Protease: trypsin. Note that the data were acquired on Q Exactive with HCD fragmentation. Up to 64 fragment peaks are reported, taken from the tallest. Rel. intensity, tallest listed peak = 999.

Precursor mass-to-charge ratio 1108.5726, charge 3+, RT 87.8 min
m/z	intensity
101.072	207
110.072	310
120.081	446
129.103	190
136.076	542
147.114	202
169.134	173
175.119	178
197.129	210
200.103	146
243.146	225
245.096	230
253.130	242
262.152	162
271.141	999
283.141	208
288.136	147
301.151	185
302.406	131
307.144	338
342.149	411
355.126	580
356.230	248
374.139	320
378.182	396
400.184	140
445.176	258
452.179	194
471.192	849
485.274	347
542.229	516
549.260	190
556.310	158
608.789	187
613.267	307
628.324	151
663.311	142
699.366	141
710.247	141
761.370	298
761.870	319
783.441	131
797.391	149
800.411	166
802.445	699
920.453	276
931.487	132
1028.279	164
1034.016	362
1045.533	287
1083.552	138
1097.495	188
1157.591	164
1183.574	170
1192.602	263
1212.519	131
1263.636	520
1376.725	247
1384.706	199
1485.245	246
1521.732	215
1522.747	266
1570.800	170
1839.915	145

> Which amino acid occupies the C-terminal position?
Arginine [R].

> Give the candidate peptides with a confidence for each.
  IK[+114.0429]EAGGIDLFVGGIGPDGHIAFNEPGSSLVSR: secure, 99%

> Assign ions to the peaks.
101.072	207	?
110.072	310	imm(H)
120.081	446	imm(F)
129.103	190	?
136.076	542	?
147.114	202	?
169.134	173	?
175.119	178	y1
197.129	210	?
200.103	146	?
243.146	225	?
245.096	230	?
253.130	242	?
262.152	162	y2
271.141	999	?
283.141	208	?
288.136	147	?
301.151	185	?
302.406	131	?
307.144	338	?
342.149	411	?
355.126	580	?
356.230	248	b2
374.139	320	?
378.182	396	?
400.184	140	?
445.176	258	?
452.179	194	?
471.192	849	?
485.274	347	b3
542.229	516	?
549.260	190	?
556.310	158	b4
608.789	187	?
613.267	307	?
628.324	151	?
663.311	142	?
699.366	141	?
710.247	141	?
761.370	298	?
761.870	319	?
783.441	131	b7
797.391	149	?
800.411	166	?
802.445	699	y8
920.453	276	y18^2
931.487	132	y9
1028.279	164	?
1034.016	362	y21^2
1045.533	287	y10
1083.552	138	y22^2
1097.495	188	?
1157.591	164	?
1183.574	170	?
1192.602	263	y11
1212.519	131	?
1263.636	520	y12
1376.725	247	y13
1384.706	199	y28^2
1485.245	246	?
1521.732	215	?
1522.747	266	?
1570.800	170	y15
1839.915	145	y18

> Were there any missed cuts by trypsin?
No, none.

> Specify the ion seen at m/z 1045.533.
m/z 1045.533, ion y10, the last 10 residues (NEPGSSLVSR), charge 1+.